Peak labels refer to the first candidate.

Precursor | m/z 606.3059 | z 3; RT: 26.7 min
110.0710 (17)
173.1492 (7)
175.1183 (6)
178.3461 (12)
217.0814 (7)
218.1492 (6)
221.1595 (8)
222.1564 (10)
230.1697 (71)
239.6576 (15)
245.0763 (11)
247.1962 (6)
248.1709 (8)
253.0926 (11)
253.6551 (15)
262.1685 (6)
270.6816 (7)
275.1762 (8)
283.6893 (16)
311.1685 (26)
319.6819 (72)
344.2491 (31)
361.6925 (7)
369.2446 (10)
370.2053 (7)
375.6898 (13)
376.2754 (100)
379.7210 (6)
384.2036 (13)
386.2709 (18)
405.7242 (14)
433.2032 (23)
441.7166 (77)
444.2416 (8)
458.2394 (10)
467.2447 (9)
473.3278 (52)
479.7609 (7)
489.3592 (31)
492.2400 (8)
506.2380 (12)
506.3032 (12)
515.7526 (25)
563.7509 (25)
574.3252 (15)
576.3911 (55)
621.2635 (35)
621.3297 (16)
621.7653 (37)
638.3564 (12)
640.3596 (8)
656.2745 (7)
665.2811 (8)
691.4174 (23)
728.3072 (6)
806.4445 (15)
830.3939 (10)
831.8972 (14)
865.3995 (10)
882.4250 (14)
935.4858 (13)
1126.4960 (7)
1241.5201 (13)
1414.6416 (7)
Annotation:
- H immonium, 110.0710
- DE-CO internal, 217.0814
- intact tag, 230.1697
- DE internal, 245.0763
- HD internal, 253.0926
- b2-NH3²⁺, 253.6551
- b2²⁺, 262.1685
- b3-NH3²⁺, 311.1685
- b3²⁺, 319.6819
- b4-NH3²⁺, 375.6898
- y1, 376.2754
- b4²⁺, 384.2036
- b1, 386.2709
- b5-NH3²⁺, 433.2032
- b5²⁺, 441.7166
- y2, 489.3592
- b6²⁺, 506.2380
- b2-NH3, 506.3032
- b7²⁺, 563.7509
- y3, 576.3911
- b8²⁺, 621.2635
- b3-NH3, 621.3297
- b8²⁺+i, 621.7653
- b3, 638.3564
- y4, 691.4174
- y5, 806.4445
- b5-NH3, 865.3995
- b5, 882.4250
- y6, 935.4858
- b7, 1126.4960
- b8, 1241.5201
Ranking: {"[+229.1629]-RHDEDEDDSLK[+229.1629]": "99%"}
Modifications: a TMT 6/10/11-plex tag on the N-terminus and a TMT 6/10/11-plex tag on K11
Calculated mass: 1815.9005 Da
Precursor mass error: -2.5 ppm
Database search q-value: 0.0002
Source protein: Protein furry homolog-like (FRYL, O94915)
Position in protein: 1329-1339
Taxon: Homo sapiens
Measured neutral mass: 1815.896 Da
Stretches of unproven order: none

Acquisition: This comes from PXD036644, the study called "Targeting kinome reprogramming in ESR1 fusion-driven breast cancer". Species listed for the study: Homo sapiens and Mus musculus. Sample details: material: patient-derived xenograft tumor; clinical group: ER-positive breast cancer; fraction: 04. The digestion used trypsin. The peptide ions were fragmented by HCD; the mass spectrometer was LTQ Orbitrap.